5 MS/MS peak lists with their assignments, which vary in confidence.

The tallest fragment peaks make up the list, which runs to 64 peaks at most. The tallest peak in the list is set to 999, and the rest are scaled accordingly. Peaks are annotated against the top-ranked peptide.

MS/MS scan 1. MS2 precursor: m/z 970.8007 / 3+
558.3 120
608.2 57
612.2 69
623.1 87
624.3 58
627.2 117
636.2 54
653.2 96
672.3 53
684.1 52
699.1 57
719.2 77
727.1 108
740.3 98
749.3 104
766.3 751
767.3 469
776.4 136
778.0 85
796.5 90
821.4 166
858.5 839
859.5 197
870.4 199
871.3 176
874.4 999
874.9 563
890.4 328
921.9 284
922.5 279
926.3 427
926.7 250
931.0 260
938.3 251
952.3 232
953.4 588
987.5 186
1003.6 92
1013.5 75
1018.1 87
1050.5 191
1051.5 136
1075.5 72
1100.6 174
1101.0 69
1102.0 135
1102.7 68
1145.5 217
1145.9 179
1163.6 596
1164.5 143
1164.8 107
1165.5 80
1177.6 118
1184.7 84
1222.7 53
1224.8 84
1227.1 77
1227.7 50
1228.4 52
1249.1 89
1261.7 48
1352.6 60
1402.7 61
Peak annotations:
mz,ion
874.4,y15^2
858.5,y7
1163.6,b12
953.4,b19-18^2
921.9,y16-18^2
931.0,y16^2
859.5,y7 13C
1050.5,b11
987.5,y8
1100.6,y9
1164.5,b12 13C
1051.5,b11 13C
558.3,b7
1018.1,b20-18^2
1075.5,b21^2
1261.7,b24^2
Hits:
  AVSSAAATDYLLPESNGYLEPENELEK | toss-up, 60%
Precursor neutral mass: 2909.380 Da

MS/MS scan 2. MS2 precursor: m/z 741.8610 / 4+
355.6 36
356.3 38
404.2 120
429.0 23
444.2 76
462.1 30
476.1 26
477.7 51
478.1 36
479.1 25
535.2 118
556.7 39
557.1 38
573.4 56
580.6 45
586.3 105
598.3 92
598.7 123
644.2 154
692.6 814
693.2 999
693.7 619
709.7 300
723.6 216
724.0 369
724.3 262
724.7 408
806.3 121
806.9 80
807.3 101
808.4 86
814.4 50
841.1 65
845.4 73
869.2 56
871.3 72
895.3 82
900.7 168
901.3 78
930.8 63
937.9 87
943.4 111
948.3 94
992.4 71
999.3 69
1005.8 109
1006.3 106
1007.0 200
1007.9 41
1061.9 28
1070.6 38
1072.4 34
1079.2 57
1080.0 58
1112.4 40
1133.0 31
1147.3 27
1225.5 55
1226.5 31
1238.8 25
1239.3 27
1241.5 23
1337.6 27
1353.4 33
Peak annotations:
mz,ion
900.7,y23^3
806.3,y14^2
404.2,y7^2
535.2,y9^2
943.4,y24^3
1005.8,b17^2
948.3,b16^2
444.2,y4
999.3,b8
573.4,y5
1225.5,b10
1112.4,b9
1226.5,b10 13C
Hits:
  HQEFQNTNIIKNPTDDDFPHEAVVR | near certain, 99%
Precursor neutral mass: 2963.415 Da

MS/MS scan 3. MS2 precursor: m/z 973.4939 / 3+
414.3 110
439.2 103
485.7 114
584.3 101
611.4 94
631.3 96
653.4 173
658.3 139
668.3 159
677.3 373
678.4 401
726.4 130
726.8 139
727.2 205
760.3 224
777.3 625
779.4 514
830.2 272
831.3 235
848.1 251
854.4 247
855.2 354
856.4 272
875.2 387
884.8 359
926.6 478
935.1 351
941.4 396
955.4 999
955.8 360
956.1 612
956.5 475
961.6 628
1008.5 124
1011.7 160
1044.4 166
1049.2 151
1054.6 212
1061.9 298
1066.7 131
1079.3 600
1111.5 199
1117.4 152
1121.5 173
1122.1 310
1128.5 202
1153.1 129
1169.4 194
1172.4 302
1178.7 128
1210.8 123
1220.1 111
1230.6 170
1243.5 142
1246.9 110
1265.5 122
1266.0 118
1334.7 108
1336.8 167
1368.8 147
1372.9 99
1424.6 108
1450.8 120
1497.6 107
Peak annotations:
mz,ion
961.6,b21-18^2
779.4,y7
678.4,y6
884.8,b19^2
1121.5,b24^2
668.3,b7
1368.8,y14
726.8,b15^2
1265.5,y13
1334.7,b14-18
1372.9,b29^2
Hits:
  QAAGNLISQGIDALVVCGGDGSLTGADLFR | toss-up, 60%
Precursor neutral mass: 2917.460 Da

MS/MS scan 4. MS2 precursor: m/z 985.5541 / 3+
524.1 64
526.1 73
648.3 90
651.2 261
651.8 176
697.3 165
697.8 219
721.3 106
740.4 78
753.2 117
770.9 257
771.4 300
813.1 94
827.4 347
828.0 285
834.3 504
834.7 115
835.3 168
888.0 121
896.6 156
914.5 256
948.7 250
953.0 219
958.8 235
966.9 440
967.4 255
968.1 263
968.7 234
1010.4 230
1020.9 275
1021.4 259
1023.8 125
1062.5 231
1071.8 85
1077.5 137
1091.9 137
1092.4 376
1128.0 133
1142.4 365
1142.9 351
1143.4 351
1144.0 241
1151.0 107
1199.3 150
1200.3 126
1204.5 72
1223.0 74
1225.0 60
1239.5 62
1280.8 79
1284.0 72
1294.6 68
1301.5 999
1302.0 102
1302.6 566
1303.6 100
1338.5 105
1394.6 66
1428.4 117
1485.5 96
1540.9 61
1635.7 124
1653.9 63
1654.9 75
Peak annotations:
mz,ion
1301.5,y13
834.3,y8
827.4,b16^2
771.4,b15^2
1020.9,y20^2
651.2,y13^2
914.5,b9
1062.5,y10
697.8,b14^2
1077.5,y21^2
888.0,y17^2
1654.9,b16 13C
526.1,b5
1204.5,y12
1294.6,b13
1653.9,b16
1540.9,b15
Hits:
  LDIALSTSLPVALVFLPAADIPTFVGEGK | very likely, 90%
Precursor neutral mass: 2953.640 Da

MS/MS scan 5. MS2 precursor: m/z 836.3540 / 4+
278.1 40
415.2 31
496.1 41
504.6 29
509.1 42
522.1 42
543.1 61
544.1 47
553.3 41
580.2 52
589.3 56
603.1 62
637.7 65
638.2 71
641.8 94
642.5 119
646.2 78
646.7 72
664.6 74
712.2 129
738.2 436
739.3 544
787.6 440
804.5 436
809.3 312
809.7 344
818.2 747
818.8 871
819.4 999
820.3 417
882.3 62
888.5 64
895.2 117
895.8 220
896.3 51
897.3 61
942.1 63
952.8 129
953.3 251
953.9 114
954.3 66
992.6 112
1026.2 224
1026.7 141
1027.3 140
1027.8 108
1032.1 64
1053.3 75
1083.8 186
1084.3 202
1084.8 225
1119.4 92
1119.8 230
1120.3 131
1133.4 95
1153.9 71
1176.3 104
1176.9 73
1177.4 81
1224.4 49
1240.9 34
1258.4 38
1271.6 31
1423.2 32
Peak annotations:
mz,ion
739.3,b7-18
809.7,y13^2
1119.8,y19^2
1026.2,y17^2
895.8,y15^2
1084.3,y18^2
952.8,y16^2
603.1,y5
553.3,b10^2
496.1,b9^2
Hits:
  LHYANTGAYNADFDGDEMNMHFPQNENAR | very likely, 90%
Precursor neutral mass: 3341.387 Da

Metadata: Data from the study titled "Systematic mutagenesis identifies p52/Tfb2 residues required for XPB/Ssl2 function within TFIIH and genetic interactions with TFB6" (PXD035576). The sample comes from Saccharomyces cerevisiae. The proteins were cleaved with trypsin. Instrument: Orbitrap Eclipse. Fragment tolerance: 0.5 m/z.